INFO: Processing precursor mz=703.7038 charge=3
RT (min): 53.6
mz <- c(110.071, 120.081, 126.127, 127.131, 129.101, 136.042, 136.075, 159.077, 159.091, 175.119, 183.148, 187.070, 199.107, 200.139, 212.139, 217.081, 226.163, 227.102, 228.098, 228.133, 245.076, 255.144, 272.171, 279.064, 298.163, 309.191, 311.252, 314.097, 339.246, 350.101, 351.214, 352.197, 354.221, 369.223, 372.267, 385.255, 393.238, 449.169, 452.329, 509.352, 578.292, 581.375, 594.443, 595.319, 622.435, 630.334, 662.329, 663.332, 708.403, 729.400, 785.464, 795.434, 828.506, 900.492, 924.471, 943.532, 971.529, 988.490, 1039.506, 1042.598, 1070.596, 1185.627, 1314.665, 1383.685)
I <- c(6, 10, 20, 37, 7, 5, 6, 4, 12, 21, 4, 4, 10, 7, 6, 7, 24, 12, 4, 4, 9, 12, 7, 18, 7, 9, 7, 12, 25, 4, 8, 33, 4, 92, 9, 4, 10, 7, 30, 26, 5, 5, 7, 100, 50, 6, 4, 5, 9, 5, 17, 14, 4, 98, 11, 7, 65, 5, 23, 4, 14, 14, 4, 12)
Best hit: EKLIGLMDAVDESIPEPPR
Certainty: favoured
Next best: KELIGLMDAVDESIPEPPR (outside chance)
Ions assigned, taking the likeliest candidate: y1 (175.119), y2 (272.171), y3 (369.223), y5 (595.319), y5²⁺ (298.163), y6 (708.403), y7 (795.434), y8 (924.471), y9 (1039.506), b7 (785.464), b7²⁺ (393.238), b8 (900.492), b9 (971.529), b10 (1070.596), b11 (1185.627), b12 (1314.665), y2-NH3 (255.144), y3-H2O (351.214), y3-NH3 (352.197), y5-NH3 (578.292), b13-H2O (1383.685), a9 (943.532), a10 (1042.598), DA-CO internal (159.077), DA internal (187.070), PE-CO internal (199.107), ES internal (217.081), PE internal (227.102), DE internal (245.076)

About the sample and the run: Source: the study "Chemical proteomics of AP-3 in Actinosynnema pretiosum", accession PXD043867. The sample was prepared from Actinosynnema pretiosum. Sample details: strain: ATCC 31280; material: mycelium cell lysate; genotype: wild type; extract: photoaffinity probe pull-down, streptavidin enrichment; tmt mix: dead-YNE control probe (126) and QG-YNE AP-3 probe (127). Cleavage enzyme: trypsin. Setup: Orbitrap Fusion Lumos, HCD.